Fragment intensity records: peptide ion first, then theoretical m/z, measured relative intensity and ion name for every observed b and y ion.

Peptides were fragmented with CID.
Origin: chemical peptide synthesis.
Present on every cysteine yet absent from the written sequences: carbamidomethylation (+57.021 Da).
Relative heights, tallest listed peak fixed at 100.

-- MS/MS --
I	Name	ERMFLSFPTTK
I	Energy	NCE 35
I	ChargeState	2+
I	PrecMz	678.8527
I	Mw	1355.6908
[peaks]
248.160	10 y2
286.151	7 b2
349.208	3 y3
397.226	7 y7^2
417.191	7 b3
446.261	52 y4
456.226	3 b7^2
470.761	7 y8^2
504.752	7 b8^2
555.276	10 b9^2
564.260	21 b4
593.329	31 y5
605.800	10 b10^2
614.331	100 y10^2
764.376	17 b6
793.445	7 y7
911.444	83 b7
940.514	7 y8
1071.554	14 y9
1109.545	14 b9
1210.593	21 b10
1227.655	3 y10

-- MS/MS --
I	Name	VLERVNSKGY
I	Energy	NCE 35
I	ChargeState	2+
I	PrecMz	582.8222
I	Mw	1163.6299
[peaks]
182.081	8 y1
213.160	15 b2
239.103	17 y2
334.174	1 y6^2
342.202	1 b3
356.211	4 b6^2
367.198	11 y3
399.727	2 b7^2
412.225	10 y7^2
454.230	27 y4
463.775	24 b8^2
476.746	12 y8^2
492.285	100 b9^2
498.303	15 b4
533.288	21 y9^2
568.273	14 y5
597.372	17 b5
667.341	6 y6
711.415	50 b6
798.447	56 b7
823.442	7 y7
926.542	42 b8
952.485	19 y8
983.563	5 b9
1065.569	1 y9

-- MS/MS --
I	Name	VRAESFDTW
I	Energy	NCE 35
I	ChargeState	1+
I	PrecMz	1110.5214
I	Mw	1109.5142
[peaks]
456.257	6 b4
543.289	1 b5
690.357	2 b6
805.384	100 b7
906.432	4 b8

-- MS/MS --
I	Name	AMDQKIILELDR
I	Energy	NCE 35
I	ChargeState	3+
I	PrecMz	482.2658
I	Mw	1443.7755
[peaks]
175.119	7 y1
203.085	5 b2
290.146	3 y2
318.112	2 b3
323.182	10 y5^2
344.178	2 b6^2
379.724	3 y6^2
400.720	10 b7^2
403.230	12 y3
446.170	2 b4
457.262	9 b8^2
500.314	2 y8^2
521.784	3 b9^2
532.273	21 y4
564.343	8 y9^2
574.265	1 b5
578.326	2 b10^2
621.856	100 y10^2
645.357	20 y5
687.349	13 b6
758.441	3 y6
800.433	9 b7
913.518	1 b8

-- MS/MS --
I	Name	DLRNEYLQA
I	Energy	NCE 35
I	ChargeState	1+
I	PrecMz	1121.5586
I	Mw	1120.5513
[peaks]
628.305	5 b5
791.368	1 b6
893.448	3 y7
904.452	3 b7
1006.532	100 y8
1032.511	10 b8

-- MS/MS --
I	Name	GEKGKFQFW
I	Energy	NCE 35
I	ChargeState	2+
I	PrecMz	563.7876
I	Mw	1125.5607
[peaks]
187.071	5 b2
205.097	19 y1
315.166	4 b3
324.179	2 b6^2
352.166	45 y2
372.188	4 b4
388.208	2 b7^2
406.708	7 y6^2
461.743	87 b8^2
470.756	100 y7^2
480.224	3 y3
500.283	15 b5
535.277	3 y8^2
627.293	6 y4
647.351	14 b6
755.388	5 y5
775.410	42 b7
812.409	66 y6
922.478	36 b8
940.504	15 y7

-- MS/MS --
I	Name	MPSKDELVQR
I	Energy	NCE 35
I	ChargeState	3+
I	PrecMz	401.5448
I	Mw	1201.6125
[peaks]
303.178	2 y2
450.728	1 b8^2
487.767	8 y8^2
536.293	100 y9^2

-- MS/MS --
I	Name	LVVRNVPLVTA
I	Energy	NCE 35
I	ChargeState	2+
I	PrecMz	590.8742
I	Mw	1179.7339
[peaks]
191.103	11 y2
290.171	4 y3
389.750	2 b7^2
403.255	1 y4
446.292	9 b8^2
468.329	2 b4
484.798	1 y9^2
495.827	44 b9^2
500.308	30 y5
534.332	7 y10^2
546.350	100 b10^2
582.372	17 b5
681.441	36 b6
778.493	2 b7
891.577	16 b8
968.589	3 y9
990.646	54 b9

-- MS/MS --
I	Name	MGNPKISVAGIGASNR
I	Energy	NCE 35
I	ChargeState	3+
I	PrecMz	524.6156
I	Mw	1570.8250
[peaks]
175.119	2 y1
289.162	7 y2
303.112	4 b3
309.172	6 y6^2
337.683	8 y7^2
373.201	6 y8^2
376.194	20 y3
422.735	1 y9^2
447.231	29 y4
449.744	15 b9^2
466.251	2 y10^2
478.255	20 b10^2
504.252	100 y5
534.797	21 b11^2
563.308	45 b12^2
586.841	2 y12^2
598.826	19 b13^2
617.337	8 y6
635.367	2 y13^2
641.344	4 b6
642.342	20 b14^2
674.358	9 y7
692.389	2 y14^2
699.364	4 b15^2
728.376	2 b7
745.395	3 y8
827.444	4 b8
844.464	1 y9
898.482	6 b9
955.503	26 b10

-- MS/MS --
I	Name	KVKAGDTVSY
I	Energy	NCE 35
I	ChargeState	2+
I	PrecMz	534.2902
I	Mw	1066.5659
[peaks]
182.081	20 y1
228.171	6 b2
269.113	66 y2
356.266	6 b3
368.182	2 y3
400.237	9 b8^2
420.709	8 y8^2
427.303	4 b4
443.753	36 b9^2
469.229	3 y4
484.324	3 b5
599.351	12 b6
641.278	2 y6
700.399	5 b7
712.315	4 y7
799.467	100 b8
840.410	13 y8
886.499	9 b9
939.478	14 y9

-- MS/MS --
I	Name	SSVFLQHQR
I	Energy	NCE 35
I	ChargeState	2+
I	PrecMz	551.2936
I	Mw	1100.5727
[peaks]
175.071	15 b2
274.140	15 b3
284.651	8 y4^2
303.178	52 y2
341.193	5 y5^2
414.727	80 y6^2
421.208	20 b4
440.236	90 y3
464.238	73 b8^2
507.778	25 y8^2
534.292	22 b5
568.295	90 y4
662.351	8 b6
681.379	100 y5
799.410	27 b7
828.448	92 y6
927.516	32 y7